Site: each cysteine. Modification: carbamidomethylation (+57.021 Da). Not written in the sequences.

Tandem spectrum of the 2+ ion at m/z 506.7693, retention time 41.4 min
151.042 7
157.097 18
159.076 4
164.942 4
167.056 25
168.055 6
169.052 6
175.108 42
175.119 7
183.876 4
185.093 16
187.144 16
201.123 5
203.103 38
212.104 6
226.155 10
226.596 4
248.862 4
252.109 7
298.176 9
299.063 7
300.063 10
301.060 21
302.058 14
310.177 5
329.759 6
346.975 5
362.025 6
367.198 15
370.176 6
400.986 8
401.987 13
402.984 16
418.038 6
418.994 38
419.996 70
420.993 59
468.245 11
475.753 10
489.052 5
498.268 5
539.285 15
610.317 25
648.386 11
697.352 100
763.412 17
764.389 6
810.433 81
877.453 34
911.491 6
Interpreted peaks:
y2	310.177
y3	367.198
y4	468.245
y5	539.285
y6	610.317
y7	697.352
y8	810.433
y9	911.491
b2	203.103
b2-18	185.093
b3-18	298.176
a2	175.108
int(SA)	159.076
int(IS)	201.123
Shortlist:
#1 TTISAATGYK, very high
Modifications: none; Error: +0.4 ppm; Share of listed intensity explained: 43%; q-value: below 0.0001; Protein's organism: Aquifex aeolicus; Measured neutral mass: 1011.524 Da

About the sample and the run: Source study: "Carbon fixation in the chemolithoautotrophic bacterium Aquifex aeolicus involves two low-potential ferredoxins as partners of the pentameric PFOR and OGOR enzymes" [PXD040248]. The sample analysed here came from Aquifex aeolicus. Cells lysed, total soluble and membrane proteins solubilised in 5% SDS, trypsin digested on S-Trap micro columns; nano-LC C18 (EASY-spray) on Q Exactive Plus, top-10 data-dependent acquisition, Proteome Discoverer/Sequest search. Conditions of this sample: strain: VF5; material: cells; medium: SME mineral medium with H2/CO2 and thiosulfate; time: late exponential phase; extract: soluble fraction. Digestion was done with trypsin. Fragmentation mode: HCD.